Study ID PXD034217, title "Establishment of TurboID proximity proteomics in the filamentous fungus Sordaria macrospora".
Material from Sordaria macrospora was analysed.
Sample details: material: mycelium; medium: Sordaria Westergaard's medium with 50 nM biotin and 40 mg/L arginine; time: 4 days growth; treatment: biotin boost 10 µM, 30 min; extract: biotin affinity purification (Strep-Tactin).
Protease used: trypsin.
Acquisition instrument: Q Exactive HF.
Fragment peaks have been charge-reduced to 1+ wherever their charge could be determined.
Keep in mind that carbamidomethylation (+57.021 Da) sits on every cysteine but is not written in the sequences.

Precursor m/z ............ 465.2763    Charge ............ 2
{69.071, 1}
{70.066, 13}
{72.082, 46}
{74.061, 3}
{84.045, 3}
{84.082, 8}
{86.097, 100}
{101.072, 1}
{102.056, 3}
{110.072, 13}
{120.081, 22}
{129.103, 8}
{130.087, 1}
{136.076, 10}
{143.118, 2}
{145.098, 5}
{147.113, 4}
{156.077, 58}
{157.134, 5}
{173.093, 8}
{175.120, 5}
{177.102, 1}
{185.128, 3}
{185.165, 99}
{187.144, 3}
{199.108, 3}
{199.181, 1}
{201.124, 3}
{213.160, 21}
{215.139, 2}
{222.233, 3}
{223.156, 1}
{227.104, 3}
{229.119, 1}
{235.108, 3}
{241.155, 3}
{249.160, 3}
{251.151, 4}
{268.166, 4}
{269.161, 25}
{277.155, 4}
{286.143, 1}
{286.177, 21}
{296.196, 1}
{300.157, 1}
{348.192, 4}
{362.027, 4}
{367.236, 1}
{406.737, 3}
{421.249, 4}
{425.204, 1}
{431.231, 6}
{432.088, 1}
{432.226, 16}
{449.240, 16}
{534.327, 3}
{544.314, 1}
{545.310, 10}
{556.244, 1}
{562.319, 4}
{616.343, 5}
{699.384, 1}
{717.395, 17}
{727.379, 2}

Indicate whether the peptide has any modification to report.
No, none to report.

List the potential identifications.
#1 VITAIYLH (near certain, 99%)

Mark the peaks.
72.08	imm(V)
74.06	imm(T)
86.10	imm(L/I)
110.07	imm(H)
136.08	imm(Y)
145.10	internal-TA-CO
156.08	y1
157.13	internal-AI-CO
173.09	internal-TA
185.13	internal-AI
185.17	a2
187.14	internal-IT-CO
213.16	b2
215.14	internal-IT
249.16	internal-IY-CO
251.15	y2-H2O
268.17	internal-ITA-H2O
269.16	y2
277.16	internal-IY
286.18	internal-ITA
296.20	b3-H2O
348.19	internal-AIY
367.24	b4-H2O
406.74	y7-H2O^2+
432.23	y3
449.24	internal-TAIY
545.31	y4
616.34	y5
699.38	y6-H2O
717.40	y6

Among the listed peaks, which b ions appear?
b2.

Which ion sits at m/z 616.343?
The m/z 616.343 peak is y5, meaning the last 5 residues (AIYLH), charge 1+.

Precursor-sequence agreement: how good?
With a calculated m/z of 465.2764, the error comes to -0.2 ppm.

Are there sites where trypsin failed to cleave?
There are none.